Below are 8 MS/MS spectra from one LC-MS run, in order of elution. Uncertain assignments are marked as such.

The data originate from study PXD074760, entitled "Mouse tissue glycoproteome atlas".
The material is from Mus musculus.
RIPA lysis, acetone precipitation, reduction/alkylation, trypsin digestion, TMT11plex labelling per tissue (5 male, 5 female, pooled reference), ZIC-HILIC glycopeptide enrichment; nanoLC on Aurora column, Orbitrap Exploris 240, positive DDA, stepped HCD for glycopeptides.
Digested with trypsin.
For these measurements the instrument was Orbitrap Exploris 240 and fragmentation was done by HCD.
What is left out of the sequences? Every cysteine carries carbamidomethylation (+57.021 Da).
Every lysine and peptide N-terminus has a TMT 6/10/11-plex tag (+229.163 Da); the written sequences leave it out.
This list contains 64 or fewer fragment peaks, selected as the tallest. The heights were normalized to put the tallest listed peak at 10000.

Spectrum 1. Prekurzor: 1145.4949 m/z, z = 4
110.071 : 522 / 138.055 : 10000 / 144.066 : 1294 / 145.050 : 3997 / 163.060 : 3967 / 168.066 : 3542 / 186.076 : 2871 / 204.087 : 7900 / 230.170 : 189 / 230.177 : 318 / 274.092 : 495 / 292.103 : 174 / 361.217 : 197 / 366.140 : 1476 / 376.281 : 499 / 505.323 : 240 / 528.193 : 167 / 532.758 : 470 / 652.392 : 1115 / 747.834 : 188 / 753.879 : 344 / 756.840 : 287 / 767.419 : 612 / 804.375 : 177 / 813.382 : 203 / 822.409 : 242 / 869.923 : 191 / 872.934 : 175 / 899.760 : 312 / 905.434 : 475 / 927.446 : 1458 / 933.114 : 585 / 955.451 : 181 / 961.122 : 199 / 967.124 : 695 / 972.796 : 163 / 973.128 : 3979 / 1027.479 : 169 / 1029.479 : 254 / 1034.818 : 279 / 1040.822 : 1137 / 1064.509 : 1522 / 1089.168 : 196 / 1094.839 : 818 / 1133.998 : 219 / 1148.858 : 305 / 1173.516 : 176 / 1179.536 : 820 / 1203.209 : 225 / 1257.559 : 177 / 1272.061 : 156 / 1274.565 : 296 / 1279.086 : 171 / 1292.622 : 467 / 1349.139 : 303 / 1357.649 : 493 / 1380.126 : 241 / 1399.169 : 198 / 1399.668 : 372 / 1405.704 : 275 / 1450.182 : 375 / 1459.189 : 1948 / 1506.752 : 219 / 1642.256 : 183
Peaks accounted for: 138.06 is HexNAc fragment oxonium; 204.09 is HexNAc oxonium; 973.13 is Y1 3+; 168.07 is HexNAc-2H2O oxonium; 186.08 is HexNAc-H2O oxonium; 1459.19 is Y1 2+; 1064.51 is y6; 366.14 is HexHexNAc oxonium; 927.45 is y5; 144.07 is HexNAc fragment oxonium; 1040.82 is Y2 3+; 652.39 is y3; 1179.54 is y7; 1094.84 is Y3 3+; 767.42 is y4; 110.07 is Imm-H; 376.28 is y1; 1357.65 is Y0 2+; 905.43 is Y0 3+; 532.76 is y6 2+; 1292.62 is y8; 753.88 is y10 2+; 1148.86 is Y4 3+; 1405.70 is y9; 822.41 is y11 2+; 505.32 is y2; 1506.75 is y10; 361.22 is b1; 230.17 is intact tag; 872.93 is y12 2+; 528.19 is Hex2HexNAc oxonium
Peptide call: MYNCTATHTLLDHCDFEK, glycosylated (about 1865 Da of glycan, composition uncertain)
Match confidence: highly likely

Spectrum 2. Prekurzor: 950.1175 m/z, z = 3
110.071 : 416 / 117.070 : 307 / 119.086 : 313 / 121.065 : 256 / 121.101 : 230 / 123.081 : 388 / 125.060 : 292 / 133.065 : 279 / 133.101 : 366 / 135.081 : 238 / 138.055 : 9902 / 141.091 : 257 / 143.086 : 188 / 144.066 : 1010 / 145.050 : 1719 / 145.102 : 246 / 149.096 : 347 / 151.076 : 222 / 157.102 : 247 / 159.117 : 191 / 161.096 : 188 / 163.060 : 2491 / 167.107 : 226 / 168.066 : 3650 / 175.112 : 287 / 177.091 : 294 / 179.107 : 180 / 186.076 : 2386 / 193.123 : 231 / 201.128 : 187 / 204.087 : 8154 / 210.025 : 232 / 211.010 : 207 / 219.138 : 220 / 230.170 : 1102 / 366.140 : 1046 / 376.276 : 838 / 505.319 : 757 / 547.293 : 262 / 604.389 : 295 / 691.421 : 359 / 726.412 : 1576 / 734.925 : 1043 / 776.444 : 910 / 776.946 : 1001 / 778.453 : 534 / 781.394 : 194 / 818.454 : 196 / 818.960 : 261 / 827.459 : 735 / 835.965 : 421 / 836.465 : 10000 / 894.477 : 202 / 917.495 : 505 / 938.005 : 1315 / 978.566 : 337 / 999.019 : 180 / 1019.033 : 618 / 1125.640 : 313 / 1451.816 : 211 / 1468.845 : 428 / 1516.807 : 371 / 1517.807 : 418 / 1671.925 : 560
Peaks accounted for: 836.47 is Y1 2+; 138.06 is HexNAc fragment oxonium; 204.09 is HexNAc oxonium; 168.07 is HexNAc-2H2O oxonium; 186.08 is HexNAc-H2O oxonium; 938.01 is Y2 2+; 230.17 is intact tag; 366.14 is HexHexNAc oxonium; 734.93 is Y0 2+; 144.07 is HexNAc fragment oxonium; 376.28 is y1; 505.32 is y2; 1019.03 is Y3 2+; 1671.93 is Y1; 778.45 is y5; 1468.85 is Y0; 691.42 is y4; 978.57 is y7; 1125.64 is y8; 604.39 is y3
Peptide call: N[Glycan:HexNAc2Hex6]FSLSSVEK selected as M+1
Match confidence: highly likely
Chemical formula: C112[13C]8H197N15[15N]2O60 | Theoretical neutral mass: 2846.3096 Da | Taxon: Mus musculus | Residues whose order the peaks leave open: S3-L4

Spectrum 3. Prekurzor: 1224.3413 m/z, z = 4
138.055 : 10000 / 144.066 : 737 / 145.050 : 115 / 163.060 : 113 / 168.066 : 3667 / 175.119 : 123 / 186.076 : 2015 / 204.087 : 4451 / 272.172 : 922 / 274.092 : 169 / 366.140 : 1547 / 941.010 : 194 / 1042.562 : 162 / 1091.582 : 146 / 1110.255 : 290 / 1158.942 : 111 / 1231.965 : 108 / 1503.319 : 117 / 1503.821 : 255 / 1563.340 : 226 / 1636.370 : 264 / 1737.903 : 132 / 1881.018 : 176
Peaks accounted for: none
Peptide call: unknown

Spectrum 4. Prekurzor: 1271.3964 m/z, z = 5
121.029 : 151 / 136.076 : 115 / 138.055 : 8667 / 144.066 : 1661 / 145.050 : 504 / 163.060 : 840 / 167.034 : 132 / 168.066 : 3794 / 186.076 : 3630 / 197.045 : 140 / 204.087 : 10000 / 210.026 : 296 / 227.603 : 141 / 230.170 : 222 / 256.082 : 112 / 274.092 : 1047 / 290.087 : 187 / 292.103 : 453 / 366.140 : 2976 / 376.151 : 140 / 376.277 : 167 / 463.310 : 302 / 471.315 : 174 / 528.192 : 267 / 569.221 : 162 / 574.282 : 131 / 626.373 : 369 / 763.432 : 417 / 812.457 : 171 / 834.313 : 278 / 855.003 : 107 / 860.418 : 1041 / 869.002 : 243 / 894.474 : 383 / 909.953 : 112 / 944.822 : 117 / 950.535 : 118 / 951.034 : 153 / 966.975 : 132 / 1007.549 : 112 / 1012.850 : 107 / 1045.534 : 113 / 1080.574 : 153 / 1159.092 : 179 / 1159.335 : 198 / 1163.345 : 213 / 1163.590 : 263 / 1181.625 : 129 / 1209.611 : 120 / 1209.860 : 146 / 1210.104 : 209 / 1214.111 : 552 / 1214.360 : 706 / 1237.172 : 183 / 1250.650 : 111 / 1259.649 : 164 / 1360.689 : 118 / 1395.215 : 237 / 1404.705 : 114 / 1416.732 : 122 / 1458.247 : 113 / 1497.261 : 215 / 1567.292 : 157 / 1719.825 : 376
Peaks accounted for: none
Peptide call: unassigned

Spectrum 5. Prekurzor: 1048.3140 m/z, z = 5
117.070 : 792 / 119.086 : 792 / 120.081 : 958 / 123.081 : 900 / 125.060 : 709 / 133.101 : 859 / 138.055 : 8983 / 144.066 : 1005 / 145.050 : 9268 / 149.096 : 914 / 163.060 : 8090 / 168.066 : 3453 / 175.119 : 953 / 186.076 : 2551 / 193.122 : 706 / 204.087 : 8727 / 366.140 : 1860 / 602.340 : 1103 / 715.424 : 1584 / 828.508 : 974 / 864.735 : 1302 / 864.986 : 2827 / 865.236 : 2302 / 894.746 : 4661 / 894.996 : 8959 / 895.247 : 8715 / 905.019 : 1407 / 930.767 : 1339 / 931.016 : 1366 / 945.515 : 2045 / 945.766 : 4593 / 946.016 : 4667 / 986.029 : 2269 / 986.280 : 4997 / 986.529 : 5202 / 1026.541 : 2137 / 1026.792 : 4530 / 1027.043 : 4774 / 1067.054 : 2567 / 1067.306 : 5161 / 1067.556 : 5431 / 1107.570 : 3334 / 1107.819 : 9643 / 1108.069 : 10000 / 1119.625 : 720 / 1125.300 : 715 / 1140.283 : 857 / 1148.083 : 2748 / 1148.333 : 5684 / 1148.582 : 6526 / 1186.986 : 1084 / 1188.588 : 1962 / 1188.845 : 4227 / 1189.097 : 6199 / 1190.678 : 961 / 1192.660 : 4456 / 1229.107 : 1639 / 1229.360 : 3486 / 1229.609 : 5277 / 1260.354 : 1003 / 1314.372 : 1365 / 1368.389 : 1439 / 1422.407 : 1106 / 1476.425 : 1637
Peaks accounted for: 138.06 is HexNAc fragment oxonium; 895.00 is Y1 4+ iso1; 204.09 is HexNAc oxonium; 895.25 is Y1 4+ iso2; 1067.56 is Y5 4+ iso2; 986.53 is Y3 4+ iso2; 1067.31 is Y5 4+ iso1; 986.28 is Y3 4+ iso1; 1027.04 is Y4 4+ iso2; 946.02 is Y2 4+ iso2; 894.75 is Y1 4+; 945.77 is Y2 4+ iso1; 1026.79 is Y4 4+ iso1; 1192.66 is Y1 3+; 168.07 is HexNAc-2H2O oxonium; 1067.05 is Y5 4+; 186.08 is HexNAc-H2O oxonium; 986.03 is Y3 4+; 1026.54 is Y4 4+; 945.52 is Y2 4+; 366.14 is HexHexNAc oxonium; 715.42 is b5; 1368.39 is Y4 3+; 905.02 is b12 2+; 1314.37 is Y3 3+; 1422.41 is Y5 3+; 602.34 is b4; 144.07 is HexNAc fragment oxonium; 1260.35 is Y2 3+; 828.51 is b6; 120.08 is Imm-F; 175.12 is y1
Peptide call: GDSLIIFVDFKDLTHLNRTEVPASAR carrying about 1865 Da of N-glycan of unsettled composition
Match confidence: highly likely

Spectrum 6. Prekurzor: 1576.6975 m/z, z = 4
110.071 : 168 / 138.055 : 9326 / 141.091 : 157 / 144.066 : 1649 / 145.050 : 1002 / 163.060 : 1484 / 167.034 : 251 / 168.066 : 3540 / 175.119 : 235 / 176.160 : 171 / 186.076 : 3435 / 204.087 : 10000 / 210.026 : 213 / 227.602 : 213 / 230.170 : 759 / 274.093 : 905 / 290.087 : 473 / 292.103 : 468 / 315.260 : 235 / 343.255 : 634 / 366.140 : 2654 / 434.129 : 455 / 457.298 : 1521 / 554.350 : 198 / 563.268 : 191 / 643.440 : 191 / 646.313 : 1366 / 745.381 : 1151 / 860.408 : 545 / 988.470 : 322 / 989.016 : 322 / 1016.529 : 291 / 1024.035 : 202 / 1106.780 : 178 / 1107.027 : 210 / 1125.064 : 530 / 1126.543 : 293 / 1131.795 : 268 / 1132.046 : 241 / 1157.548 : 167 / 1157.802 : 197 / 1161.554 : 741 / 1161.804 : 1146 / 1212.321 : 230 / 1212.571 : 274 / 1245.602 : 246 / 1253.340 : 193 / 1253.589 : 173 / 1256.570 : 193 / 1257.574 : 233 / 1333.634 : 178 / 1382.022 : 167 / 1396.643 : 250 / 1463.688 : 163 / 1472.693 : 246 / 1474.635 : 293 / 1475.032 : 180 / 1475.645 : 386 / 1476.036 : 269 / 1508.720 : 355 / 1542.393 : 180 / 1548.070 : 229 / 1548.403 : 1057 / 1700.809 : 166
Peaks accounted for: none
Peptide call: no confident match

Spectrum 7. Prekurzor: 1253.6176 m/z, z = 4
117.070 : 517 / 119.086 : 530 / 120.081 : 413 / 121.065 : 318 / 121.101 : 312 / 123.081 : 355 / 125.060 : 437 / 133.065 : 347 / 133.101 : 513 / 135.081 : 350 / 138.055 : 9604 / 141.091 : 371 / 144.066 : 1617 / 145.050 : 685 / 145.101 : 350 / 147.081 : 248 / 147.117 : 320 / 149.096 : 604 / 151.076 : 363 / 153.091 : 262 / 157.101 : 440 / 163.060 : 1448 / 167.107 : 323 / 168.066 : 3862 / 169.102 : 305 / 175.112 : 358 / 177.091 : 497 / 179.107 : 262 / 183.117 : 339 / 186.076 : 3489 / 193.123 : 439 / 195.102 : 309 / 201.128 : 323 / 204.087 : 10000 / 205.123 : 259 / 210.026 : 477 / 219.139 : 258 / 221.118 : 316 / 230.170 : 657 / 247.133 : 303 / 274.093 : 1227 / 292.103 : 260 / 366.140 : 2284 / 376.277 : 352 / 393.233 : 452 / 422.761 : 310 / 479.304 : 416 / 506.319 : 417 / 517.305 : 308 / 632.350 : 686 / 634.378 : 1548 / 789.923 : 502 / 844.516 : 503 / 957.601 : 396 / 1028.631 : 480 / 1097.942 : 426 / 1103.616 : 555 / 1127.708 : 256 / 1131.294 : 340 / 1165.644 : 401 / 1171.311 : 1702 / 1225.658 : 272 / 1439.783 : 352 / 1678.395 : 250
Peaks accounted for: 204.09 is HexNAc oxonium; 138.06 is HexNAc fragment oxonium; 168.07 is HexNAc-2H2O oxonium; 186.08 is HexNAc-H2O oxonium; 366.14 is HexHexNAc oxonium; 1171.31 is Y1 3+; 144.07 is HexNAc fragment oxonium; 634.38 is b3; 632.35 is y8 2+; 230.17 is intact tag; 1103.62 is Y0 3+; 844.52 is b5; 789.92 is y11 2+; 1028.63 is b7; 393.23 is b1; 506.32 is b2; 120.08 is Imm-F; 957.60 is b6; 376.28 is y1; 517.31 is y6 2+; 1127.71 is b8
Peptide call: YLQPLLAVQFTNLTVDTEIRVECK plus an N-glycan near 1703 Da; its composition is open
Match confidence: highly likely

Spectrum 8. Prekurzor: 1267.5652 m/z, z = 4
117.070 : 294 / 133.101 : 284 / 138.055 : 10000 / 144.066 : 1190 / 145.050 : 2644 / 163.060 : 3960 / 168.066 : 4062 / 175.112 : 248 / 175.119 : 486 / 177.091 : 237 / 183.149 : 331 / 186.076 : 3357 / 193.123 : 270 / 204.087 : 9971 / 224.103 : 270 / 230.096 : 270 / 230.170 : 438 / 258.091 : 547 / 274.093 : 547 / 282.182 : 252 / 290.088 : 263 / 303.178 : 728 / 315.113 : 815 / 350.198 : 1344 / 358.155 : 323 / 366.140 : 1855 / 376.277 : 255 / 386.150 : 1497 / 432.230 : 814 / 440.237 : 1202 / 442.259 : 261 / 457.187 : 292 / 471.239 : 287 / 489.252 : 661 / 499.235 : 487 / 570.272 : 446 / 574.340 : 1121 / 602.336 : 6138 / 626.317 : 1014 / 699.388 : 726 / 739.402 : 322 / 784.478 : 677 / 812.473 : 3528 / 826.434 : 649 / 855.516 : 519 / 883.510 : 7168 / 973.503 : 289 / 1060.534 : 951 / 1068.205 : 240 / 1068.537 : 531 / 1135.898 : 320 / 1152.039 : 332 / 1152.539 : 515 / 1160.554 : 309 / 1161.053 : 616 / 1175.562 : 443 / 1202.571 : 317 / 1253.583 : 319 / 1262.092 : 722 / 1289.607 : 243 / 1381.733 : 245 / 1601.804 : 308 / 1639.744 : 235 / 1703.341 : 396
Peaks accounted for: 138.06 is HexNAc fragment oxonium; 204.09 is HexNAc oxonium; 883.51 is b7; 602.34 is b4; 168.07 is HexNAc-2H2O oxonium; 812.47 is b6; 186.08 is HexNAc-H2O oxonium; 366.14 is HexHexNAc oxonium; 386.15 is internal APCG; 440.24 is y3; 144.07 is HexNAc fragment oxonium; 574.34 is a4; 626.32 is y4; 1060.53 is y8; 315.11 is internal PCG; 432.23 is b2; 303.18 is y2; 699.39 is b5; 784.48 is a6; 489.25 is b3; 826.43 is y6; 1161.05 is y20 2+ iso1; 258.09 is internal PC; 1068.54 is Y0 3+ iso1; 855.52 is a7; 1152.54 is y20-NH3 2+ iso1; 499.24 is internal PCGAI; 175.12 is y1; 570.27 is internal PCGAIA; 1175.56 is y9; 230.17 is intact tag; 1703.34 is Y1 2+; 1152.04 is y20-NH3 2+; 739.40 is y5; 1135.90 is Y1 3+; 1160.55 is y20 2+; 1601.80 is Y0 2+; 973.50 is y7; 471.24 is b3-H2O; 230.10 is internal PC-CO; 282.18 is internal PIA; 1381.73 is b12; 1289.61 is y10; 1068.21 is Y0 3+
Peptide call: SDGLPIAPCGAIANSLFNDSFSLWHQR plus an N-glycan near 1865 Da; its composition is open
Match confidence: highly likely